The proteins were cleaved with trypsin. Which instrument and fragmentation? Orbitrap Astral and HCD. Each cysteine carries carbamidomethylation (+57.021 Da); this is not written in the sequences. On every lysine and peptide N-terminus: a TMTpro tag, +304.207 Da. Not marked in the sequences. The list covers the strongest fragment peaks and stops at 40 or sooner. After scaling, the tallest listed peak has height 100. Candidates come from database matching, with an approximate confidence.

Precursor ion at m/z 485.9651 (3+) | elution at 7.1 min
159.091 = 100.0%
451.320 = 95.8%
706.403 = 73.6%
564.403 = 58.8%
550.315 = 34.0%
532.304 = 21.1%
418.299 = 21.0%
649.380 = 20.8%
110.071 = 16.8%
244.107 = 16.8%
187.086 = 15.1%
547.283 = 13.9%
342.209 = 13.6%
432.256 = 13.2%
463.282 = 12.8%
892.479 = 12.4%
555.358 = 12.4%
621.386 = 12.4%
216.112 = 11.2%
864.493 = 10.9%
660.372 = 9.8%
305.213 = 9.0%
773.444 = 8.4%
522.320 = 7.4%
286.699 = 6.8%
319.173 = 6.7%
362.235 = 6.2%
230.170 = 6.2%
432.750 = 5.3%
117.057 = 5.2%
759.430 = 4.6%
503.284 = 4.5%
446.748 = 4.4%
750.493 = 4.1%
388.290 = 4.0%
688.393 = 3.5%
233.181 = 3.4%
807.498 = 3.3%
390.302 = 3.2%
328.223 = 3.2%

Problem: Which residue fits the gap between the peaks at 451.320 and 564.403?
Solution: Gap: 113.083 | Match: leucine or isoleucine (L/I) | Residue mass: 113.084

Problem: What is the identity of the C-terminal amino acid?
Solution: Lysine (K).

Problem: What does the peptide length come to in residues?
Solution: Peptide length = 8 residues.

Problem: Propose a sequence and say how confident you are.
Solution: GTSVGWLK
Certainty: 99%
Not ruled out: n/a

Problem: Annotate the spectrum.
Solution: W immonium = 159.091, y1 = 451.320, b5 = 706.403, y2 = 564.403, b3 = 550.315, b3-H2O = 532.304, b4 = 649.380, int. GW = 244.107, b2 = 463.282, b6 = 892.479, a4 = 621.386, int. GW-CO = 216.112, a6 = 864.493, cleaved tag = 305.213, a3 = 522.320, b1 = 362.235, b5-H2O = 688.393, y4 = 807.498

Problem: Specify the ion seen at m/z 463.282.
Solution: m/z 463.282, ion b2, the first 2 residues (GT), charge 1+.

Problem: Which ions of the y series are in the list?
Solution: y1, y2 and y4.

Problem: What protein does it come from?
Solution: Choline dehydrogenase, mitochondrial (CHDH, Q8NE62), residues 429 to 436.

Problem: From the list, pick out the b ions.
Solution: b1, b2, b3, b4, b5 and b6.